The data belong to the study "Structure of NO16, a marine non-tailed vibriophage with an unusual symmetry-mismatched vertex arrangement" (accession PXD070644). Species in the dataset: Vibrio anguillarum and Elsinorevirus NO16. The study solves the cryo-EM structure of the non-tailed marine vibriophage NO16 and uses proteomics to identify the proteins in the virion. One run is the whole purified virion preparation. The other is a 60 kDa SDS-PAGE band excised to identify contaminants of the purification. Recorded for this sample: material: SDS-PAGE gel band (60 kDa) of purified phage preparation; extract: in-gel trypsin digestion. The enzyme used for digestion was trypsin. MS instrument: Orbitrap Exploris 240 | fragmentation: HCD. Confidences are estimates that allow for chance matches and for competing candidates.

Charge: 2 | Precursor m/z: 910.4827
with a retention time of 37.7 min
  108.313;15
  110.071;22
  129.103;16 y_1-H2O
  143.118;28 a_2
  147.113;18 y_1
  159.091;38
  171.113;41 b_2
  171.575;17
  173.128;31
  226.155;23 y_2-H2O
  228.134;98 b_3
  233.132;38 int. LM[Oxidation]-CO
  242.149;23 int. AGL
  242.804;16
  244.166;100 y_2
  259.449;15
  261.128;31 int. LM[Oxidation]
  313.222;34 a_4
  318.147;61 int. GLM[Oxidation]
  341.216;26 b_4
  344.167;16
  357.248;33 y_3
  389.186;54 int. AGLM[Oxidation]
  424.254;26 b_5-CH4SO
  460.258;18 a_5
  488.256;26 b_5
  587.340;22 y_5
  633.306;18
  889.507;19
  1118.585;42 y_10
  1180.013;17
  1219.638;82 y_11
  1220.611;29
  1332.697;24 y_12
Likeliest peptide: VAGLM[Oxidation]ITTEAMVTELPK - firm
Modified residues: oxidation on M5
Calculated mass: 1818.9471 Da
Bond coverage: 10 of 16
Protein's organism: Vibrio anguillarum
Cleavage: one end was not made by the enzyme